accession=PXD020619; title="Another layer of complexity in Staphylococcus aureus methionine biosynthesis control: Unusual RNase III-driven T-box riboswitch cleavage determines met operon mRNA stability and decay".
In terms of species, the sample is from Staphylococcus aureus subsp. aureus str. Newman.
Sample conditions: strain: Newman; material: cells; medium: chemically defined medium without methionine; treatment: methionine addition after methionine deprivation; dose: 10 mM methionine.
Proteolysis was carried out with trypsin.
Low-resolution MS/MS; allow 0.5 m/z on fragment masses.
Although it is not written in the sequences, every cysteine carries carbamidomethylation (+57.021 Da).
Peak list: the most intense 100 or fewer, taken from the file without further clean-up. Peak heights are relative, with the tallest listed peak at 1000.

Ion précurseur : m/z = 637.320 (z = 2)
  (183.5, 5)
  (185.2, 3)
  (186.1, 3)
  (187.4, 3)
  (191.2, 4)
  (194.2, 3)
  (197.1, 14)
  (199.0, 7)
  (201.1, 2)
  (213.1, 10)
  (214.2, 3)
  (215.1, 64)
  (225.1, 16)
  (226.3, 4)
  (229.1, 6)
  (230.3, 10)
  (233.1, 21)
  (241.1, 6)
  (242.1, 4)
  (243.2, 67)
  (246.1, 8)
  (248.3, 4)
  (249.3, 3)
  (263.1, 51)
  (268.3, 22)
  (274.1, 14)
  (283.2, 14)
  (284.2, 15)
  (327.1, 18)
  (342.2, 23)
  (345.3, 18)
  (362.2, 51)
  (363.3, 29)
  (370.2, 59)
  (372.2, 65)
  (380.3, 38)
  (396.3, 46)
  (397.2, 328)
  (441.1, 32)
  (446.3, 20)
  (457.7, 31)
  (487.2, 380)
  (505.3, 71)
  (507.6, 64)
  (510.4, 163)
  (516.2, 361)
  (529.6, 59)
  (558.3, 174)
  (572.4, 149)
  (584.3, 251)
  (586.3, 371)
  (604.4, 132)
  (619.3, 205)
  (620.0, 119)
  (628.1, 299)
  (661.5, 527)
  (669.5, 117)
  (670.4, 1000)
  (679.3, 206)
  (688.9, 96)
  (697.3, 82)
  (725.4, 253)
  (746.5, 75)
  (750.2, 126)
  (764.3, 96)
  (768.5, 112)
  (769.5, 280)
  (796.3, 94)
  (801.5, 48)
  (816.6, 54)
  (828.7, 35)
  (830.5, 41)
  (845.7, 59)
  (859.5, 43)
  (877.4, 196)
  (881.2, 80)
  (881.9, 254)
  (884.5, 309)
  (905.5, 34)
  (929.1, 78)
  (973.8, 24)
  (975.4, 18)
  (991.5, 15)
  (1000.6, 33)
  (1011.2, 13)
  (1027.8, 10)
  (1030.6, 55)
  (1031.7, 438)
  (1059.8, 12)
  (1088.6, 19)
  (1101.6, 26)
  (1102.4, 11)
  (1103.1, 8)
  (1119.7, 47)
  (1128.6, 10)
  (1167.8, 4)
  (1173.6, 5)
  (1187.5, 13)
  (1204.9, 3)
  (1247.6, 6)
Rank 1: EIFDVCINQK(+8.01)
Estimated probability: 99%
Modifications: a heavy SILAC label on K10
Formula: C49[13C]6H88N12[15N]2O18S
Share of listed intensity explained: 51%
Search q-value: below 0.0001
Taxon: Staphylococcus aureus
Neutral mass: 1272.625 Da
Order taken from the database: E1-I2, N8-Q9
Peak labels:
a2 215.1
b2 243.2
a3 362.2
b3-H2O 372.2
y3-NH3 380.3
y3 397.2
b4-H2O 487.2
b4 505.3
y4 510.4
y8²⁺ 516.2
b5-H2O 586.3
b5 604.4
y5 670.4
b6-H2O 746.5
b6 764.3
y6 769.5
b7-H2O 859.5
b7 877.4
y7 884.5
y8 1031.7
b9-H2O 1101.6
b9-H2O+i 1102.4
b9 1119.7